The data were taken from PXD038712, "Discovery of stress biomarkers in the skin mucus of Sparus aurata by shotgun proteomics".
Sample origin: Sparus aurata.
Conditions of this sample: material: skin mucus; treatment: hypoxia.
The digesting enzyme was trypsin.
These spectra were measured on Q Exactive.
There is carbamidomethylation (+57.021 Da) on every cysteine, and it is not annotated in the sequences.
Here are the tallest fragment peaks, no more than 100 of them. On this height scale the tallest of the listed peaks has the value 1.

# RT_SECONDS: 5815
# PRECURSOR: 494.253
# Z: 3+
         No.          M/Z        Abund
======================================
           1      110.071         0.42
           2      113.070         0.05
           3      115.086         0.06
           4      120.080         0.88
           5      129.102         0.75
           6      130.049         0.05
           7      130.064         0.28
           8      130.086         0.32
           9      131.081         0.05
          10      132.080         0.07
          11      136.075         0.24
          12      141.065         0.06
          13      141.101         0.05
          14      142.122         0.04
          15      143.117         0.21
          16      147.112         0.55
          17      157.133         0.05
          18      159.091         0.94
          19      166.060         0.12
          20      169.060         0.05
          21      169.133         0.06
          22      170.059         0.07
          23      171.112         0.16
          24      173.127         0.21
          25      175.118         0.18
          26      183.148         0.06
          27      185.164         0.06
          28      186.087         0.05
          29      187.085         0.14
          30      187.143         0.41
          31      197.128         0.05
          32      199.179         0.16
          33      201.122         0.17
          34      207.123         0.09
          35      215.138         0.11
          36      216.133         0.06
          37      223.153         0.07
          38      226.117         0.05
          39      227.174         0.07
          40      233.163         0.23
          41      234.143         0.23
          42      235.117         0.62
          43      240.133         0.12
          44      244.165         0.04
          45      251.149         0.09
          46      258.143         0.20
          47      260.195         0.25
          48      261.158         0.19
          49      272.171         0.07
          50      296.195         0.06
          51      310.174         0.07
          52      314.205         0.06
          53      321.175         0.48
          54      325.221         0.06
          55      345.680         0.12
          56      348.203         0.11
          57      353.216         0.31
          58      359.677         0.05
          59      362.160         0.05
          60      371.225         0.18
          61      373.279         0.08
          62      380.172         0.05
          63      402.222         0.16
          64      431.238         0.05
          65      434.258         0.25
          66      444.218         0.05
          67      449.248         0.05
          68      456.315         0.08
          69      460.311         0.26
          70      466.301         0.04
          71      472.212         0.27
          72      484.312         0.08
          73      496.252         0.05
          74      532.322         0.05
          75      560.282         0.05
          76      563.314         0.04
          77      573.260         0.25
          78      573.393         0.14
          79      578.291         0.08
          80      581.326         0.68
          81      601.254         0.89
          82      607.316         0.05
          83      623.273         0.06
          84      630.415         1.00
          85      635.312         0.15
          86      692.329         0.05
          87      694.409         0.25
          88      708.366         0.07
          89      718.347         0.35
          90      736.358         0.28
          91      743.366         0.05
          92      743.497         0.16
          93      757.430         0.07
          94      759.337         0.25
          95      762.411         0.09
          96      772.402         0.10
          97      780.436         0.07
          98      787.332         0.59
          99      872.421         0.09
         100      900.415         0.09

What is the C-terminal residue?
Lysine, written K.

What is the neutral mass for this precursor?
The value is 1479.737 Da, the product of (m/z − 1.00728) and 3.

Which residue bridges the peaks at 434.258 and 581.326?
The residue matching the gap of 147.068 is phenylalanine (F), residue mass 147.068.

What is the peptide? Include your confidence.
#1 REGEEWIFLSSK [secure, 99%]

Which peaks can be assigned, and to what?
y_1 (147.112), y_2 (234.143), y_3 (321.175), y_4 (434.258), y_5 (581.326), y_6 (694.409), b_4 (472.212), b_5 (601.254), b_6 (787.332), b_7 (900.415), y_1-18 (129.102), y_1-17 (130.086), y_2-18 (216.133), y_5-18 (563.314), a_4 (444.218), a_5 (573.260), a_6 (759.337), a_7 (872.421), imm F (120.080), imm W (159.091)